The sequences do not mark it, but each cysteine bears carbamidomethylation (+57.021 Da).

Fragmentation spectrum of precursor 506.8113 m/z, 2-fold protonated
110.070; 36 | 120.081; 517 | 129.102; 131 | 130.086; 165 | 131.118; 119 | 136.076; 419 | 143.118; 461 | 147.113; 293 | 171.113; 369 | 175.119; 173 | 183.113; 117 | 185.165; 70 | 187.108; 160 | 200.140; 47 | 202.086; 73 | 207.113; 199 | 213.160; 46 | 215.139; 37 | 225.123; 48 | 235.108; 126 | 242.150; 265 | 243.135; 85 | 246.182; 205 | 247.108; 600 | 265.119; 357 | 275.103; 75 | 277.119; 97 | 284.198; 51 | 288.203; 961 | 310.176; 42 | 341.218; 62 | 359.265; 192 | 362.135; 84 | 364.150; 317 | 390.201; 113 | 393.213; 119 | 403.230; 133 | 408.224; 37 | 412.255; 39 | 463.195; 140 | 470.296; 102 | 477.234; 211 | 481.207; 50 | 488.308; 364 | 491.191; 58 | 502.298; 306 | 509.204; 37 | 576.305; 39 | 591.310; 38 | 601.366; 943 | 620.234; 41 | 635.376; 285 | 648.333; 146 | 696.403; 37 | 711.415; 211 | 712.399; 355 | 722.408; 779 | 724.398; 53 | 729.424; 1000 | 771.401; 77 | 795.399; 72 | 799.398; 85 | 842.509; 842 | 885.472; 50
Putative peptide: AVIQVVDIR
Certainty: 0.99
Mods: none
Elemental formula: C45H81N13O13
Calculated mass: 1011.6077 Da
Mass error: +0.4 ppm
Intensity explained: 46%
Bond coverage: 7 of 8
Residues whose order the peaks leave open: A1-V2
Peak annotations: 143.118 = a2; 171.113 = b2; 175.119 = y1; 185.165 = int. VI-CO; 213.160 = int. VI; 242.150 = int. IQ; 284.198 = b3; 288.203 = y2; 341.218 = int. VIQ; 403.230 = y3; 412.255 = b4; 502.298 = y4; 601.366 = y5; 711.415 = y6-H2O; 712.399 = y6-NH3; 729.424 = y6; 842.509 = y7
Probably mixed in: EYSFELVK [z=2] - 147.113 = y1; 246.182 = y2; 359.265 = y3; 488.308 = y4; 635.376 = y5; 722.408 = y6; 885.472 = y7

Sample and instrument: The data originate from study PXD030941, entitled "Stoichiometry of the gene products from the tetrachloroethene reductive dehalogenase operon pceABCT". Protein cleavage by trypsin. The measurements were made on Orbitrap Exploris 480.